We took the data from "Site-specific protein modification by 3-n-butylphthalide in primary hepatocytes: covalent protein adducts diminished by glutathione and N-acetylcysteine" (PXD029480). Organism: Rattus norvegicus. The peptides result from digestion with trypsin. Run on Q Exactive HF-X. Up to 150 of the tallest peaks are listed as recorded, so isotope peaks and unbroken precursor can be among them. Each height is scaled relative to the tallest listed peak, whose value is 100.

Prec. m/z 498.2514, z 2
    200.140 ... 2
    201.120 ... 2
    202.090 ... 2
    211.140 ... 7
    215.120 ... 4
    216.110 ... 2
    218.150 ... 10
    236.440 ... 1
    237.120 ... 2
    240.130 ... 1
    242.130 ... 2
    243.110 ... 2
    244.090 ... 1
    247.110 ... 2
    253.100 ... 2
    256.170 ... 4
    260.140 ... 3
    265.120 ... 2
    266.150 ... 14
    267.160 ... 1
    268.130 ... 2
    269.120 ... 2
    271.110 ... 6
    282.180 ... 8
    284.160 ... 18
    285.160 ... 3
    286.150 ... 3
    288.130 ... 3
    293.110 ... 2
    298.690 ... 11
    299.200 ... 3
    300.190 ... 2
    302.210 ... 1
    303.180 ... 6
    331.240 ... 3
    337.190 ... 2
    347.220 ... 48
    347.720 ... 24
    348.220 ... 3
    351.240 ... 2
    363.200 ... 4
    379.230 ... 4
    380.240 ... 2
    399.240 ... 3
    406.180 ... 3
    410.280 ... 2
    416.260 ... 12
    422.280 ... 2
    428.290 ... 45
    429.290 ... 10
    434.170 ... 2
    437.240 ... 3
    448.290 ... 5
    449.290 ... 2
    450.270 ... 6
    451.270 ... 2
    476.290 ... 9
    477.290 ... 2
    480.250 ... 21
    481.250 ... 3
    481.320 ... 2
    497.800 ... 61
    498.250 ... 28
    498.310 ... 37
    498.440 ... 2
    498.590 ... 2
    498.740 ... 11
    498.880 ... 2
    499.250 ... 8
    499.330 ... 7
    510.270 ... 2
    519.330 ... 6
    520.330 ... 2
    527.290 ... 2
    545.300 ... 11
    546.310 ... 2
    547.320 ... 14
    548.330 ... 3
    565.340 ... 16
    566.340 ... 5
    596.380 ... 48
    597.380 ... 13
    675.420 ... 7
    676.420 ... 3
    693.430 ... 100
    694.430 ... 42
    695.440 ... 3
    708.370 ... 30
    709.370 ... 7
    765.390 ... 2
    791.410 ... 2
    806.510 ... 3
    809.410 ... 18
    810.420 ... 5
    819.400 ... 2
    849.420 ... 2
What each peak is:
y2 +QR	303.180
y3 +L	416.260
y4 +E	545.300
y5 +Y	708.370
y6 +T	809.410
b2 +WT	288.130
y2-NH3	286.150
y3-NH3	399.240
y4-H2O	527.290
y6-H2O	791.410
a2	260.140
prec 2+	498.250
y5 iso1	709.370
y6 iso1	810.420
Plausible peptides:
* WTYELQR - 99%
Chemical formula: C46H66N12O13
Calculated mass: 994.4872 Da
Error: +1.0 ppm
Order not fixed by the main ion series: Q6-R7